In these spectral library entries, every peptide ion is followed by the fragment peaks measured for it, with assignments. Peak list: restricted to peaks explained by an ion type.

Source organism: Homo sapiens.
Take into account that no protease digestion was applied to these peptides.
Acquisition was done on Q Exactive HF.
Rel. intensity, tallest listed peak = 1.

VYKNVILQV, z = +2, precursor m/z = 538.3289
84.0453 | 0.20 imm. Q-NH3
84.0816 | 0.26 imm. K-NH3
86.0973 | 1.00 imm. L/I
101.0717 | 0.19 imm. Q
118.0869 | 0.12 y1
136.0763 | 0.27 imm. Y
199.1806 | 0.03 internal IL-CO
214.1197 | 0.04 internal NV
227.1769 | 0.03 internal IL
228.1352 | 0.21 y2-H2O
229.1190 | 0.21 y2-NH3
235.1448 | 0.18 a2
242.1508 | 0.17 internal LQ
246.1459 | 0.12 y2
263.1404 | 0.04 b2
327.2035 | 0.06 internal NVI
455.3002 | 0.08 internal KNVI
488.2485 | 0.04 b4-NH3
505.2795 | 0.05 b4
604.3463 | 0.15 b5
717.4316 | 0.22 b6
813.5186 | 0.06 y7
830.5117 | 0.04 b7
Estimated confidence: 0.99

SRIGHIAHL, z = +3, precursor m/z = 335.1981
86.0971 | 1.00 imm. L/I
110.0718 | 0.92 imm. H
132.1023 | 0.15 y1
181.1084 | 0.06 internal AH-CO
209.1038 | 0.09 internal AH
227.1143 | 0.04 b2-NH3
244.1406 | 0.04 b2
251.1508 | 0.02 y2-H2O
269.1611 | 0.17 y2
322.1870 | 0.06 y3-H2O
340.1983 | 0.05 y3
414.2470 | 0.08 b4
453.2826 | 0.04 y4
523.3096 | 0.03 a5
551.3043 | 0.16 b5
636.3936 | 0.06 a6
664.3906 | 0.02 b6
707.4287 | 0.04 a7
735.4257 | 0.17 b7
Estimated confidence: 0.99

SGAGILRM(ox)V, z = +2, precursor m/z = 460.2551
72.0816 | 0.39 imm. V
86.0971 | 1.00 imm. L/I
117.0663 | 0.22 a2
118.0867 | 0.14 y1
143.1181 | 0.12 internal GI-CO
145.0611 | 0.75 b2
171.1128 | 0.05 internal GI
198.0877 | 0.05 b3-H2O
201.1234 | 0.11 y2-CH4SO
216.0981 | 0.25 b3
255.1091 | 0.05 b4-H2O
265.1218 | 0.06 y2
273.1196 | 0.29 b4
357.2243 | 0.06 y3-CH4SO
358.2084 | 0.26 a5
386.2038 | 0.07 b5
421.2230 | 0.25 y3
470.3088 | 0.38 y4-CH4SO
534.3073 | 0.83 y4
583.3930 | 0.05 y5-CH4SO
640.4150 | 0.32 y6-CH4SO
647.3915 | 0.13 y5
704.4134 | 0.47 y6
711.4495 | 0.07 y7-CH4SO
775.4515 | 0.07 y7
Estimated confidence: 0.99